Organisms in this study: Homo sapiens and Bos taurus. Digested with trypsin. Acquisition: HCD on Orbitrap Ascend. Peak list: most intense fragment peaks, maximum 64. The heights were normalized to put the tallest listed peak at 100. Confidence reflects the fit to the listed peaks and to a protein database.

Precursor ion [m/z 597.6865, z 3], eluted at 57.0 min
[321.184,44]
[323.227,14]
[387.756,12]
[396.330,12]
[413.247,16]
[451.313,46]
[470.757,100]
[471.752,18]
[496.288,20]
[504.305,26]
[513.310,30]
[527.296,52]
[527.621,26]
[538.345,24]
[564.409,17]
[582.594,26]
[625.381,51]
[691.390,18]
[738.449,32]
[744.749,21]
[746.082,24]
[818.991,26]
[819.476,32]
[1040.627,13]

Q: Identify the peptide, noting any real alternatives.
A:
  [TMTpro]-AQHLADILSSK[TMTpro], probability 99%

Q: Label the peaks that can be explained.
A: 451.313 -> y1; 538.345 -> y2; 625.381 -> y3; 738.449 -> y4; 504.305 -> b2; 321.184 -> b3(2+); 413.247 -> b5(2+); 470.757 -> b6(2+); 527.296 -> b7(2+)

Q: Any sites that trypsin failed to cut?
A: Missed cleavages: none.